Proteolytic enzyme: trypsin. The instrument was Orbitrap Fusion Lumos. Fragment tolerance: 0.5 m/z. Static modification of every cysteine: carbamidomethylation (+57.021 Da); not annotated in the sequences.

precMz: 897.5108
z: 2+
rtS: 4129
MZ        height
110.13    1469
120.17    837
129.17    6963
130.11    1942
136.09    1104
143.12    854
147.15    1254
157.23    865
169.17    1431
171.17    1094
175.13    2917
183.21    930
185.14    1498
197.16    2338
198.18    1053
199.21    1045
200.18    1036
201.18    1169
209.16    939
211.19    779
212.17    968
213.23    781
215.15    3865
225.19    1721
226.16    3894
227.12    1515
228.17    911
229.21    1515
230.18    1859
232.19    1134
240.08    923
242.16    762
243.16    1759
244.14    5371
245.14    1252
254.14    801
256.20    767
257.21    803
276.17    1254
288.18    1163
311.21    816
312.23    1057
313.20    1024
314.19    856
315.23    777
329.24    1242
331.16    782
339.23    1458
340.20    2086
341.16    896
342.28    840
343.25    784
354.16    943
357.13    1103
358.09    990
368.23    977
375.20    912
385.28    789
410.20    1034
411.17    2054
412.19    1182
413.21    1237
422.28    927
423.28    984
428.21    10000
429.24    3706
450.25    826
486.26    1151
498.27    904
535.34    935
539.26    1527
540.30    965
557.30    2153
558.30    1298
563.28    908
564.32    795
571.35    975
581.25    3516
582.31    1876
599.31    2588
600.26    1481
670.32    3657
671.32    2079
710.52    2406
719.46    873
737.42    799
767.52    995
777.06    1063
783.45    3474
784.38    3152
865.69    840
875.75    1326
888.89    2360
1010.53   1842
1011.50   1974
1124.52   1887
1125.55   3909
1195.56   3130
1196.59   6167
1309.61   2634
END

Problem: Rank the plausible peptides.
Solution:
1) EIDKLANNIILEPVGR	99%

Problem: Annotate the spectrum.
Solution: y1 at 175.13; a2 at 215.15; y2 at 232.19; b2 at 243.16; y3 at 331.16; b3-H2O at 340.20; b3 at 358.09; y4-H2O at 410.20; y4-NH3 at 411.17; y4 at 428.21; y4 M+1 at 429.24; b4 at 486.26; y5-H2O at 539.26; y5 at 557.30; a5 at 571.35; b5-H2O at 581.25; b5 at 599.31; y6 or b6 at 670.32; y7 at 783.45; y9 at 1010.53; b9 at 1011.50; y10 or b10 at 1124.52; y11 at 1195.56

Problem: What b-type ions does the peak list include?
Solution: b2, b3, b4, b5 and b9.

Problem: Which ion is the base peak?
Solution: For m/z 428.21, the assignment is y4: the last 4 residues (PVGR), charge 1+.

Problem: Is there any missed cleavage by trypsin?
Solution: 1, C-terminal to K4.